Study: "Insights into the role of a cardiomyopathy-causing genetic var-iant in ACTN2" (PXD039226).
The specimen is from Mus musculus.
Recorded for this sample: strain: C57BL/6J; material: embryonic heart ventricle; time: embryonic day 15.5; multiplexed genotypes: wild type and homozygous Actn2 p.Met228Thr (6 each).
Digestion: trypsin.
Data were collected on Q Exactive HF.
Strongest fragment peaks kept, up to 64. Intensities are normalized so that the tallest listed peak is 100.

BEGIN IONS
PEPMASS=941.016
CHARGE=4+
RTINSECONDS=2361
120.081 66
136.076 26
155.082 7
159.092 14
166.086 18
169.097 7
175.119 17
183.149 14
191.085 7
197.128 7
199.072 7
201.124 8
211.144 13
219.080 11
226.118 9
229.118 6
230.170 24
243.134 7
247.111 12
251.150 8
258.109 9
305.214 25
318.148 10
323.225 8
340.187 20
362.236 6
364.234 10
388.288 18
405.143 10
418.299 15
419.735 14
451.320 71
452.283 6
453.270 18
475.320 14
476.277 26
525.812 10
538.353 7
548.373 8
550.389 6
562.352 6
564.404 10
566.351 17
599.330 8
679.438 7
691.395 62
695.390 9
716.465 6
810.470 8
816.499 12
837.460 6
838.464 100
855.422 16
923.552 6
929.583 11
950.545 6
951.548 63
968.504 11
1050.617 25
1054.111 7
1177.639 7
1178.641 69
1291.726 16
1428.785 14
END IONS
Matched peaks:
451.320 y_1+
566.351 y_2+
695.390 y_3+
855.422 y_4+
968.504 y_5+
1178.641 y_7+
1291.726 y_8+
1428.785 y_9+
1054.111 y_15++
362.236 b_1+
475.320 b_2+
562.352 b_3+
691.395 b_4+
838.464 b_5+
951.548 b_6+
1050.617 b_7+
810.470 a_5+
923.552 a_6+
183.149 internal PL-CO
191.085 internal M(ox)A-CO
201.124 internal IS
211.144 internal PL
219.080 internal M(ox)A
243.134 internal LE
247.111 internal VM(ox)
251.150 internal LH
258.109 internal AAD
318.148 internal VM(ox)A
340.187 internal EPL
364.234 internal ILH
405.143 internal M(ox)AAD
453.270 internal PLEI
679.438 internal PLEIIL
120.081 imm(F)
305.214 tag ion
Leading candidate: (tmtpro)-GISEFIVM(ox)AADAEPLEIILHLPLLC(cam)EDK(tmtpro)
ID confidence: 0.99
Runners-up: none
Modifications: a TMTpro tag on the N-terminus, oxidation on M8, carbamidomethylation on C25 and a TMTpro tag on K28
Molecular formula: C158[13C]14H280N34[15N]4O50S2
Matched intensity: 70%
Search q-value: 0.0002
Taxon: Mus musculus
Observed mass: 3760.035 Da
Order taken from the database: M8-E13, P14-L19, P22-L23